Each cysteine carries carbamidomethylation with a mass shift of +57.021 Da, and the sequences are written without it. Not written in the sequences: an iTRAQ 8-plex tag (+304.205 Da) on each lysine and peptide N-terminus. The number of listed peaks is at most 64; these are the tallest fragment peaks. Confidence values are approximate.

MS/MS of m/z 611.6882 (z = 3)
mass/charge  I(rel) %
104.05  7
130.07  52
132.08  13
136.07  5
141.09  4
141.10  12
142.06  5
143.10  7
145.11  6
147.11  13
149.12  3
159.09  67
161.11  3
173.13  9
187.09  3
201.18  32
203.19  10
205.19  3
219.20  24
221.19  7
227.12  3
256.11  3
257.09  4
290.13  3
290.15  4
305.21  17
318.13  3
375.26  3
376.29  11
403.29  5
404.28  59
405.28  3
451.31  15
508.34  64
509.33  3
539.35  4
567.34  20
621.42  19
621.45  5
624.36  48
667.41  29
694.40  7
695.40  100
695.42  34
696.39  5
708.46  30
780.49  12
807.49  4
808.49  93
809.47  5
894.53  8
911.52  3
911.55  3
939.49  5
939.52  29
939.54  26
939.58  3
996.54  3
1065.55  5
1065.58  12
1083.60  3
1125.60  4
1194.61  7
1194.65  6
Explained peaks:
451.31 → y1
508.34 → y2
621.42 → y3
708.46 → y4
894.53 → y5
404.28 → b1
567.34 → b2
624.36 → b3
695.40 → b4
808.49 → b5
939.52 → b6
1125.60 → b7
1194.61 → b8-H2O
376.29 → a1
539.35 → a2
667.41 → a4
780.49 → a5
104.05 → imm. M
136.07 → imm. Y
159.09 → imm. W
305.21 → intact tag
Top candidate: VYGALMWSLGK (very high)
Modified residues: only the fixed ones; Calculated monoisotopic mass: 1832.0480 Da; Backbone bonds with an ion: 10 of 10; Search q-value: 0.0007; Residues the ladder does not order: none

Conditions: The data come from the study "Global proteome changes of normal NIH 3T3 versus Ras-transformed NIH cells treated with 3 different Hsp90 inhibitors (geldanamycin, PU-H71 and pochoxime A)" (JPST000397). Organism: Mus musculus. The sample: material: cultured fibroblast cells; time: 24 h treatment; medium: DMEM with 10% fetal bovine serum; mixed in run: normal NIH-3T3 and Ras-transformed NIH-3T3 cells treated with vehicle (DMSO), geldanamycin, PU-H71 or pochoxime A. The protein sample was treated with trypsin for digestion. The experiment used TripleTOF 5600 as its mass spectrometer.